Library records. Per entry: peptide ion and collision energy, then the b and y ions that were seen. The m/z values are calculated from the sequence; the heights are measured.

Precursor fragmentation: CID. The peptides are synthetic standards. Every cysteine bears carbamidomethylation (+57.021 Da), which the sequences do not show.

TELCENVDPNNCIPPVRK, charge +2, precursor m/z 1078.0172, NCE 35
(499.335,2%) "y4"
(504.212,2%) "b4"
(596.388,30%) "y5"
(597.824,2%) "y10^2"
(633.255,2%) "b5"
(709.472,2%) "y6"
(747.298,3%) "b6"
(826.415,1%) "y14^2"
(846.366,9%) "b7"
(869.503,2%) "y7"
(906.430,3%) "y15^2"
(961.393,25%) "b8"
(962.972,14%) "y16^2"
(983.545,2%) "y8"
(1004.964,1%) "b17^2"
(1194.641,100%) "y10"
(1309.668,12%) "y11"
(1408.737,2%) "y12"
(1446.562,2%) "b12"
(1522.779,4%) "y13"
(1559.646,9%) "b13"

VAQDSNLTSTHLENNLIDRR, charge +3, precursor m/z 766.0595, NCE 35
(299.171,4%) "b3"
(331.220,6%) "y2"
(414.198,3%) "b4"
(450.754,2%) "y7^2"
(515.275,2%) "y8^2"
(571.817,2%) "y9^2"
(615.273,2%) "b6"
(640.347,4%) "y10^2"
(690.871,4%) "y11^2"
(698.839,2%) "b13^2"
(728.357,9%) "b7"
(734.387,29%) "y12^2"
(755.860,5%) "b14^2"
(784.911,48%) "y13^2"
(786.458,3%) "y6"
(812.882,1%) "b15^2"
(829.405,1%) "b8"
(841.453,23%) "y14^2"
(869.424,2%) "b16^2"
(898.474,29%) "y15^2"
(900.501,2%) "y7"
(941.990,55%) "y16^2"
(983.479,8%) "b18^2"
(999.504,100%) "y17^2"
(1061.530,2%) "b19^2"
(1063.533,45%) "y18^2"
(1099.051,5%) "y19^2"

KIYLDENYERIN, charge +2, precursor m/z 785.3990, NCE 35
(242.186,2%) "b2"
(402.246,12%) "y3"
(405.250,4%) "b3"
(518.334,6%) "b4"
(526.736,2%) "y8^2"
(531.289,6%) "y4"
(583.278,4%) "y9^2"
(584.780,6%) "b9^2"
(633.361,29%) "b5"
(662.830,59%) "b10^2"
(664.810,4%) "y10^2"
(694.352,10%) "y5"
(719.372,100%) "b11^2"
(721.352,16%) "y11^2"
(762.403,16%) "b6"
(808.395,16%) "y6"
(876.446,2%) "b7"
(937.437,31%) "y7"
(1039.510,4%) "b8"
(1052.464,29%) "y8"
(1165.548,16%) "y9"
(1168.552,10%) "b9"
(1324.653,4%) "b10"
(1328.612,37%) "y10"
(1441.696,10%) "y11"

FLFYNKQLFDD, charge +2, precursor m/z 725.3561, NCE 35
(249.072,18%) "y2"
(261.160,19%) "b2"
(396.140,30%) "y3"
(408.228,16%) "b3"
(471.248,2%) "b7^2"
(509.224,10%) "y4"
(521.746,3%) "y8^2"
(527.790,13%) "b8^2"
(571.292,8%) "b4"
(595.280,38%) "y9^2"
(601.324,21%) "b9^2"
(637.283,12%) "y5"
(651.822,44%) "y10^2"
(658.837,100%) "b10^2"
(685.334,16%) "b5"
(765.378,15%) "y6"
(813.429,12%) "b6"
(879.421,28%) "y7"
(941.488,27%) "b7"
(1042.484,37%) "y8"
(1054.572,68%) "b8"
(1189.552,48%) "y9"
(1201.641,49%) "b9"

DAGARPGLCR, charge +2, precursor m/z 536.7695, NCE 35
(175.119,2%) "y1"
(244.093,2%) "b3"
(315.130,1%) "b4"
(443.737,2%) "y8^2"
(471.231,7%) "b5"
(479.256,100%) "y9^2"
(602.308,17%) "y5"
(738.389,2%) "b8"
(898.420,4%) "b9"

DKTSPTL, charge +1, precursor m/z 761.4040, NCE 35
(233.150,6%) "y2"
(244.129,6%) "b2"
(330.202,80%) "y3"
(345.177,11%) "b3"
(417.234,49%) "y4"
(432.209,83%) "b4"
(518.282,17%) "y5"
(529.262,100%) "b5"
(630.309,74%) "b6"
(646.377,46%) "y6"